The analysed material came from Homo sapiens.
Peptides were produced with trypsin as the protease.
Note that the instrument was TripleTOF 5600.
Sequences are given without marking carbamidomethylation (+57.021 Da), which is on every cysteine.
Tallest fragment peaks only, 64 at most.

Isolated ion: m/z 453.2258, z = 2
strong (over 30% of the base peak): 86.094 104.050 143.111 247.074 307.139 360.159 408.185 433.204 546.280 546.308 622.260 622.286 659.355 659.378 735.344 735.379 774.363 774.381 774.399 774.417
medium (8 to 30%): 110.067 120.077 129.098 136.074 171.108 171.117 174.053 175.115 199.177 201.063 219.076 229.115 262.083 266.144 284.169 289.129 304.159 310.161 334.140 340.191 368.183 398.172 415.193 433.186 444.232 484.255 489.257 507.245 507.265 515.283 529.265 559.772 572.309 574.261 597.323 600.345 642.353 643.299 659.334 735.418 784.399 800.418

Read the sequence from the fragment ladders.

The precursor at m/z 453.2258, charge 2+, has a neutral mass of 904.437 Da.

From the C-terminus, the y series, with water plus one proton (19.018) as its origin:
y2 304.159: +285.141 = possibly E + R, or V + W
y3 433.204: +129.045 = E
y4 546.280: +113.076 = L/I
y5 659.378: +113.098 = L/I
y6 774.399: +115.021 = D
Step from the last y ion to MH+: 131.05 = M

b ladder (N-terminus first), start = proton (1.007):
b2 247.074: +246.067 = possibly D + M
b3 360.159: +113.085 = L/I

What the steps support is MDLLE<gap 285.141>; they leave the rest open. L is written for L/I.

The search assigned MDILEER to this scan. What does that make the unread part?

ER accounts for the 285.141 gap (calc. 285.144).
Total: 904.432 Da calculated, 904.437 Da from the precursor.

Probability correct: 90%
Peaks accounted for: 304.159 [y2] | 433.204 [y3] | 546.280 [y4] | 659.378 [y5] | 774.399 [y6] | 247.074 [b2] | 360.159 [b3] | 415.193 [y3-18] | 529.265 [y4-17] | 642.353 [y5-17] | 219.076 [a2] | 86.094 [imm L/I] | 104.050 [imm M]